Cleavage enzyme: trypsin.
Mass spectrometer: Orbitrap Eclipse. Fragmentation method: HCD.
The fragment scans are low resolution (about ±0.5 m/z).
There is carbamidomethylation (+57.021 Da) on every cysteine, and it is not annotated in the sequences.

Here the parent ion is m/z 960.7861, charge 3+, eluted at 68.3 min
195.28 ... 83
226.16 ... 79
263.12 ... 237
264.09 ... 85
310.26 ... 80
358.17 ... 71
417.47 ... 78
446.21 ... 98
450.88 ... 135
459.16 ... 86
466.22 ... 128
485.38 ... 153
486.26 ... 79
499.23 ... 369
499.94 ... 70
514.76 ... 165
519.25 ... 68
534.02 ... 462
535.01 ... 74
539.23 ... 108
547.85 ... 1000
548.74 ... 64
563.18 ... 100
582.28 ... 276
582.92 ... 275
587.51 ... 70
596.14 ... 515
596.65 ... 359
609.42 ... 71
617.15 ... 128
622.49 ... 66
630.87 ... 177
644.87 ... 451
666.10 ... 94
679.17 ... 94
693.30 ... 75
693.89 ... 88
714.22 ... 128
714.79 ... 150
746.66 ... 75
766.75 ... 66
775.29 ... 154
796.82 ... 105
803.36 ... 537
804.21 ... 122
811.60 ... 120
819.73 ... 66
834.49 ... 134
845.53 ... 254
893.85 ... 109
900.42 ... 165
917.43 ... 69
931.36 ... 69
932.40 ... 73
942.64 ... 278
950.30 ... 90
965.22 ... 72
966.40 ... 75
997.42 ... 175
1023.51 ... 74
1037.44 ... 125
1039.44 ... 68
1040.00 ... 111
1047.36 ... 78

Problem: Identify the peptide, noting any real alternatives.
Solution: YGPQYGHPPPPPPPPDYGPHADSPVLM
Match probability: 99%
Alternatives: -

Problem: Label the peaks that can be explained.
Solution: 263.12 -> y(2), 459.16 -> y(4), 966.40 -> y(9), 1023.51 -> y(10), 796.82 -> y(15)^2, 845.53 -> y(16)^2, 893.85 -> y(17)^2, 942.64 -> y(18)^2, 1040.00 -> y(20)^2, 446.21 -> b(4), 609.42 -> b(5), 666.10 -> b(6), 803.36 -> b(7), 900.42 -> b(8), 450.88 -> b(8)^2, 997.42 -> b(9), 499.23 -> b(9)^2, 547.85 -> b(10)^2, 596.14 -> b(11)^2, 644.87 -> b(12)^2, 693.30 -> b(13)^2, 804.21 -> b(7) isotope

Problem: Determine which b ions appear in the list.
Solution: b4, b5, b6, b7, b8, b9, b10, b11, b12 and b13.

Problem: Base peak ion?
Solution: The m/z 547.85 peak is b(10)^2, meaning the first 10 residues (YGPQYGHPPP), charge 2+.